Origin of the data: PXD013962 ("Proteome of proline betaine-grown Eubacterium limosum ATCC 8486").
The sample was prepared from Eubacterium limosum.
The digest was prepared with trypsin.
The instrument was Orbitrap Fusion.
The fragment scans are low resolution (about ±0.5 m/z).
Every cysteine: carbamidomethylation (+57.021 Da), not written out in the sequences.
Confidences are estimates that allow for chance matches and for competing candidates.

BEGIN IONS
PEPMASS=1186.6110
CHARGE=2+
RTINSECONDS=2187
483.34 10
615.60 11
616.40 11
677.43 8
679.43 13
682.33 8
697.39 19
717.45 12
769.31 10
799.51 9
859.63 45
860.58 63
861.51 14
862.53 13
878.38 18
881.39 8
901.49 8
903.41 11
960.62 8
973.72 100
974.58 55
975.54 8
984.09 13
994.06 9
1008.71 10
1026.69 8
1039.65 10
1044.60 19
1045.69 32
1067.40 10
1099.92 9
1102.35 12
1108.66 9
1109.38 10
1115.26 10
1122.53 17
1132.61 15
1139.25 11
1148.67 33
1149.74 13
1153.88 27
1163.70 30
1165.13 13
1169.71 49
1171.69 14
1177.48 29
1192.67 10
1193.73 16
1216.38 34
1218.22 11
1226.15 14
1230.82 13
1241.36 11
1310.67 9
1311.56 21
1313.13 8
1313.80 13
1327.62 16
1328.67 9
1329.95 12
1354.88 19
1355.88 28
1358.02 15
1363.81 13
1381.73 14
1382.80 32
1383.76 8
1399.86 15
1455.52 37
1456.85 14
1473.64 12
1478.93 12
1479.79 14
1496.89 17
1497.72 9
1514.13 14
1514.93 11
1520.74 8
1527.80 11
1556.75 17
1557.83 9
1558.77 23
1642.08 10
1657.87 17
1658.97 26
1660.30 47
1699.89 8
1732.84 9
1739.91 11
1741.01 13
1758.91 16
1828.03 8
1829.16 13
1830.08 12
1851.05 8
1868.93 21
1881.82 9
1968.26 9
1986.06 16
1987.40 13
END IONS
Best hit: GTTGEVGITTTYFANPFGAVQLK, probability 90%
Mods: none
Precursor error: +0.6 ppm
Share of listed intensity explained: 30%
Bond coverage: 9 of 22
Peak assignments: {"615.60": "y6", "859.63": "y8", "973.72": "y9", "1044.60": "y10", "1354.88": "y12", "1455.52": "y13", "1556.75": "y14", "1657.87": "y15", "1828.03": "y17", "1399.86": "b14", "697.39": "b8-H2O", "1163.70": "b12-H2O", "1310.67": "b13-H2O", "1381.73": "b14-H2O", "1739.91": "b17-H2O", "1868.93": "b19-NH3", "1177.48": "prec-H2O++", "974.58": "y9 isotope", "1557.83": "y14 isotope", "1741.01": "b17-H2O isotope"}